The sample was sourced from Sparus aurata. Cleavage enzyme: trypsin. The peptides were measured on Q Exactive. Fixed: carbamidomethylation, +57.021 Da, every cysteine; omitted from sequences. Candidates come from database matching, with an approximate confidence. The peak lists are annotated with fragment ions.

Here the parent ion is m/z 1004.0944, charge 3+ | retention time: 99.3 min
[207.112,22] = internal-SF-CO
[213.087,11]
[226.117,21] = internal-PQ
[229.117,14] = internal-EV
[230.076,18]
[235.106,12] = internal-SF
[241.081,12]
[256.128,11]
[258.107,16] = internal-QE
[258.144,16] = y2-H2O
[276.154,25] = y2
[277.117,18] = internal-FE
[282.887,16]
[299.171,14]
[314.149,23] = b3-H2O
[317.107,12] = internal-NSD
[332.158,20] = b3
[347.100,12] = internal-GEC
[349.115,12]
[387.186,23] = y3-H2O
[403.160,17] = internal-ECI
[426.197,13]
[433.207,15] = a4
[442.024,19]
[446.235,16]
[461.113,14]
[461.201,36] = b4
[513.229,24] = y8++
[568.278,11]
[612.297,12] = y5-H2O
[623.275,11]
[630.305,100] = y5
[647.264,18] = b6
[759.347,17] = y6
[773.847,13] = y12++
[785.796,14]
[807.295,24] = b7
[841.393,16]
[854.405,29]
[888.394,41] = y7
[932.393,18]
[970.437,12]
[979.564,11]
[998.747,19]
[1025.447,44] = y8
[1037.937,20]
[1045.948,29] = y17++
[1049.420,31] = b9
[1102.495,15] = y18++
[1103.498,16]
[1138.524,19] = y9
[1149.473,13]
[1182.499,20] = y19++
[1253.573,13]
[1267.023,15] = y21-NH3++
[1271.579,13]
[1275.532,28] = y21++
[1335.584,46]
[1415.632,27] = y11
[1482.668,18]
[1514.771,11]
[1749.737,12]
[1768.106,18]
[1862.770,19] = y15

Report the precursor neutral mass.
Neutral mass: 3009.261 Da; formula: (m/z − 1.00728) × 3.

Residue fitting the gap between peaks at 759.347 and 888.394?
The peaks are 129.047 apart, matching glutamate (E) with residue mass 129.043.

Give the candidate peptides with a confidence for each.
{"PSFEGECIEVNSDMYNLHEEPQEEK": 0.99}

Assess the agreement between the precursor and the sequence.
Calculation gives m/z 1004.0954, hence an error of -1.0 ppm.

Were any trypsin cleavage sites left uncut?
No site was missed.